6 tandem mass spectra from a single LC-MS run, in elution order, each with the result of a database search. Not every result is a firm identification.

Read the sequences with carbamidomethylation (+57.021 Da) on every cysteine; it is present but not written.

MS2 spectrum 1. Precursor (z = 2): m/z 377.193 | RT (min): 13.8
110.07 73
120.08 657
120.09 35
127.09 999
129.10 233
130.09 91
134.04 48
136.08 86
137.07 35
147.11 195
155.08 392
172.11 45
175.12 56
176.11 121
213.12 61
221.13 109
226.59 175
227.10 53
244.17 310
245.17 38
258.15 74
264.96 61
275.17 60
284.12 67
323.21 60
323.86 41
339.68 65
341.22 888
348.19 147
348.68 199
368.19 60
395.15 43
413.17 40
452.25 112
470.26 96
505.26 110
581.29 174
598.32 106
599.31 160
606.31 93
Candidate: GPQ[Deamidated]EPPK (confidence 98%)
Formula: C33H52N8O12 | Explained intensity: 66%
Labelled peaks: a2 (127.09) | y3 (341.22) | b2 (155.08) | y2 (244.17) | y1-H2O (129.10) | y6^2 (348.68) | y1 (147.11) | y5-H2O (581.29) | y5 (599.31) | y4-H2O (452.25) | y4 (470.26) | y1-NH3 (130.09) | b3 (284.12) | y6-H2O^2 (339.68) | y3-H2O (323.21) | p-H2O^2 (368.19) | int(PQ[Deamidated]) (227.10) | b4-H2O (395.15) | b4 (413.17) | b2-H2O (137.07)

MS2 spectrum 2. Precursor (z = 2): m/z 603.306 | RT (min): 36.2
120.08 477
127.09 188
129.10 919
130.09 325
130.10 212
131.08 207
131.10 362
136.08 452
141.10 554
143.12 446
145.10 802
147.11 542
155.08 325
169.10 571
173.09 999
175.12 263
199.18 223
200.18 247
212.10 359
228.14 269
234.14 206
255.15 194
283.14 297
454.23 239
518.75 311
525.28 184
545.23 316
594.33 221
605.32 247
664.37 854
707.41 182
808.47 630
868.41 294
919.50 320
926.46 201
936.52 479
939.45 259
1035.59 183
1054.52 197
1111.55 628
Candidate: GIPAMSNVMGTK (confidence 60%); LPQFDEELSK (confidence 10%)
More than one sequence is compatible with the scan.
Labelled peaks, assuming the first: y1-H2O (129.10) | y1 (147.11) | a2 (143.12) | y1-NH3 (130.09)

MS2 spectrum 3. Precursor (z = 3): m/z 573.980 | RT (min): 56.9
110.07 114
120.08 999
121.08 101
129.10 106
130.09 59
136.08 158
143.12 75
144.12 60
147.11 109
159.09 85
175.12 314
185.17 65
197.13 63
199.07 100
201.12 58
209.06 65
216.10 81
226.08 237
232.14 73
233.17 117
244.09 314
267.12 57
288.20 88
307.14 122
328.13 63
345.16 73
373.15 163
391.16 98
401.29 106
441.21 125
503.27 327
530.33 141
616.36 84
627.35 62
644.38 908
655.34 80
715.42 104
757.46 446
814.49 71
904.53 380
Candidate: FGEVAGASSVVVLPVCK picked at isotope +1 (confidence 90%)
Formula: C77H127N19O23S | Explained intensity: 29%
Labelled peaks: imm(F) (120.08) | y4 (503.27) | y2 (307.14) | y1 (147.11) | y1-H2O (129.10) | y6 (715.42) | int(GAS) (216.10) | y7 (814.49) | y1-NH3 (130.09)

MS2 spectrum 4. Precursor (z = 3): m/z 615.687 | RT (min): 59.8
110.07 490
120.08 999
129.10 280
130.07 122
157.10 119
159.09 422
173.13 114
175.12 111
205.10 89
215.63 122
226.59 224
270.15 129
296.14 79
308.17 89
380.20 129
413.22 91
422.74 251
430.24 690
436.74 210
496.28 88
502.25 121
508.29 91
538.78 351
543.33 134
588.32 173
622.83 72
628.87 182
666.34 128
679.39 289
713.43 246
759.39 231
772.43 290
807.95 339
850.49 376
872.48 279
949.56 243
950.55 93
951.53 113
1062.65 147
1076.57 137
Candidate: SLLSVSVRGRLAVGEGDK picked at isotope +2 (confidence 55%); ISLCDALIVRSGTKVGR (confidence 5%)
More than one sequence is compatible with the scan.
Labelled peaks, assuming the first: y1-H2O (129.10) | y12^2 (628.87) | a2 (173.13)

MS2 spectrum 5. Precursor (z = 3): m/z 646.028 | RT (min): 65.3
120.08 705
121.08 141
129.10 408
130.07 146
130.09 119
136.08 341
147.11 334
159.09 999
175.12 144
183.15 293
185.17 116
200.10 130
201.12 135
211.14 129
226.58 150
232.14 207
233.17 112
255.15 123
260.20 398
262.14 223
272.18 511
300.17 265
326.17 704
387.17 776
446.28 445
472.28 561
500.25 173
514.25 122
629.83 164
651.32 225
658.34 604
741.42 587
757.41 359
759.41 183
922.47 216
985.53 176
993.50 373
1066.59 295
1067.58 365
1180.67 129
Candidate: KVN[Deamidated]GIEVPLDLVGEPLDK (confidence 80%)
Labelled peaks: b3-NH3 (326.17) | y6 (658.34) | b7 (741.42) | y4 (472.28) | y1-H2O (129.10) | b10 13C (1067.58) | y7 (757.41) | y1 (147.11) | b10 (1066.59) | y2 (262.14) | y9 (985.53) | b2-NH3 (211.14) | y1-NH3 (130.09)

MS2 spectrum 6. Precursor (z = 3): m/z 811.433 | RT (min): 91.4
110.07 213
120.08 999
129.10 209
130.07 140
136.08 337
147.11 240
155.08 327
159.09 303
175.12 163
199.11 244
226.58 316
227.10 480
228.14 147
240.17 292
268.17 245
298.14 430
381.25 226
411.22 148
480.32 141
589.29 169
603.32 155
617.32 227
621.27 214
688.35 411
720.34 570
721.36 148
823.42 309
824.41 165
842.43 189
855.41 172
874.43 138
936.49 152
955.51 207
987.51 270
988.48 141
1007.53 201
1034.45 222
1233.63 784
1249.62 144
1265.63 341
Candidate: W[Dioxidation]AM[Oxidation]LAVPGILVPEALGYGNWVK (confidence 30%)
Labelled peaks: y11 (1233.63) | b6 (720.34) | int(PEA) (298.14) | imm(Y) (136.08) | y7 (823.42) | imm(W) (159.09) | b9 (987.51) | int(AVP) (268.17) | y1 (147.11) | y11^2 (617.32) | int(LAVP) (381.25) | b5 (621.27) | y1-H2O (129.10) | y9 (1007.53) | y5 (603.32) | y8 (936.49) | int(PEAL) (411.22) | int(PGILV) (480.32) | b8 (874.43)

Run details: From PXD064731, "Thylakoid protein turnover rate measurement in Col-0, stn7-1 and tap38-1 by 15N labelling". Material from Arabidopsis thaliana was analysed. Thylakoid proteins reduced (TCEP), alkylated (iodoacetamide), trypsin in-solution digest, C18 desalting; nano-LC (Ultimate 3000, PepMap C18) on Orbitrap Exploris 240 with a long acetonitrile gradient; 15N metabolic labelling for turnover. Recorded for this sample: strain: Col-0; genotype: wild type; treatment: 15N metabolic labelling. The digest was prepared with trypsin. Spectra were recorded on Orbitrap Exploris 240 using HCD fragmentation.